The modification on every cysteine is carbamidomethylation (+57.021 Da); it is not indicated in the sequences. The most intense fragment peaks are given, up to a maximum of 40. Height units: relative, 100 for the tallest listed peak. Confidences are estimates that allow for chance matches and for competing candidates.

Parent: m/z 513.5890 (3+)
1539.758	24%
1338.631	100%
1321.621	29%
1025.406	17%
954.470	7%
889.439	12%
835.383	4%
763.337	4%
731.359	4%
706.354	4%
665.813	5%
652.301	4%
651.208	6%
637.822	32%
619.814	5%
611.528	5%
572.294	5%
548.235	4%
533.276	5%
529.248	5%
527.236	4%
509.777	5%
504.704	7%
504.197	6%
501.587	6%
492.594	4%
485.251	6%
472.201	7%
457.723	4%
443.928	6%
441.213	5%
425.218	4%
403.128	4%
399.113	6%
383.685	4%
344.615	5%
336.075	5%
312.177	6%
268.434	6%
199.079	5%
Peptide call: SLSSM(+15.99)KGEREEAAK (about even)
What each peak is:
- b12-H2O++, 652.301
- y8, 889.439
- b12, 1321.621
- y12, 1338.631

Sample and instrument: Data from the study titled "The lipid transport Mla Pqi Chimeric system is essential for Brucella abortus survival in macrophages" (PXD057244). Sample organism: Brucella abortus. The study characterises Mpc, a lipid transport complex with homology to the Mla and Pqi systems, in Brucella abortus, looking at its roles in envelope stress tolerance, macrophage survival and outer membrane vesicle lipid composition. This proteomics dataset is a Strep-tag pull-down of MpcA from a strain carrying chromosomal MpcA-StrepTag, used to identify its interaction partners. Sample conditions: material: cell lysate; extract: Strep-tag affinity pull-down of MpcA (MagStrep XT beads). Digestion: trypsin. Instrument = timsTOF Pro.